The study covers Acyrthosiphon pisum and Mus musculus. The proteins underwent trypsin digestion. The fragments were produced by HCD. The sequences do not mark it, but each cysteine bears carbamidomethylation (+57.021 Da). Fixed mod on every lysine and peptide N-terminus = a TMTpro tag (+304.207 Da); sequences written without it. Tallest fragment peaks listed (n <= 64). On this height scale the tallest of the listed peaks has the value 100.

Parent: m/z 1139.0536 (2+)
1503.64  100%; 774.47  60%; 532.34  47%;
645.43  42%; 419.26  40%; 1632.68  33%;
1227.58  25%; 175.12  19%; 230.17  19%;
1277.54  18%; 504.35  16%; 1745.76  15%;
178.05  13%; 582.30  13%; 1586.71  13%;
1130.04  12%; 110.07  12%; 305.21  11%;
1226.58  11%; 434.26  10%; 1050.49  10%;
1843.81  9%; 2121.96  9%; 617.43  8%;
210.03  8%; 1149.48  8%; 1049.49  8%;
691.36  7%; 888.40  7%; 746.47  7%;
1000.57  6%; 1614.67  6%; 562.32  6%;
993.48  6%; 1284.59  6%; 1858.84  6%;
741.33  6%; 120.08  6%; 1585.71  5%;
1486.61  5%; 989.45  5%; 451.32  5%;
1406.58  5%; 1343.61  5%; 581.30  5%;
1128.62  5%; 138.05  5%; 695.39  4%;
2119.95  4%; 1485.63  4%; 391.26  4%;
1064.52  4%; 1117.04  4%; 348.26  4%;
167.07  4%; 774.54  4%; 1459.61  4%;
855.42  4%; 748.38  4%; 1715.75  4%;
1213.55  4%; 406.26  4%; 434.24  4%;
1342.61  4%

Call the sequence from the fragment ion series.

Precursor m/z = 1139.0536, charge = 2+, neutral mass = 2276.093 Da.

y ions in order from the C-terminus, measured from water plus a proton (19.018):
y1 175.12: +156.10 = R
y(n) 434.24: +259.12 = an open gap
y(n) 581.30: +147.06 = F
y(n) 741.33: +160.03 = C(+57.02)
y(n) 888.40: +147.07 = F
y(n) 989.45: +101.05 = T
y(n) 1149.48: +160.03 = C(+57.02)
y(n) 1277.54: +128.06 = Q
y(n) 1406.58: +129.04 = E
y(n) 1503.64: +97.06 = P
y(n) 1632.68: +129.04 = E
y(n) 1745.76: +113.08 = L/I
y(n) 1858.84: +113.08 = L/I
Step from the last y ion to MH+: 418.26 = N with the terminal +304.21

b ladder, read from the N-terminal end, beginning with a proton (1.007):
b1 419.26: +418.25 = N with the terminal +304.21
b2 532.34: +113.08 = L/I
b3 645.43: +113.09 = L/I
b4 774.47: +129.04 = E
b6 1000.57: +226.10 = a gap that fits E + P (order open)
b7 1128.62: +128.05 = Q

These steps get as far as NLLEPEQCTFCF{259.12}R, leaving the gaps open. L is written for L/I.

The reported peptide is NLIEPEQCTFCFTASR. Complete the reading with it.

259.12: TAS, 259.117 by calculation
The peptide's calculated mass is 2276.089 Da.

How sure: 0.99
Peaks accounted for:
y1 +R	175.12
y4 +TAS	434.24
y5 +F	581.30
y6 +C	741.33
y7 +F	888.40
y8 +T	989.45
y9 +C	1149.48
y10 +Q	1277.54
y11 +E	1406.58
y12 +P	1503.64
y13 +E	1632.68
y14 +I	1745.76
y15 +L	1858.84
b1 +N	419.26
b2 +L	532.34
b3 +I	645.43
b4 +E	774.47
b6 +PE	1000.57
b7 +Q	1128.62
y12-18	1485.63
y12-17	1486.61
y13-18	1614.67
a1	391.26
a2	504.35
a3	617.43
a4	746.47
precursor-18^2+	1130.04
imm(F)	120.08
intact tag	305.21
Looks chimeric with: EGAEGWDYAHCLPYFR, charge 2, m/z 1138.03; its peaks: b3 562.32, y4 582.30, b4 691.36, y5 695.39, b5 748.38, y6 855.42, b7 1049.49, y9 1226.58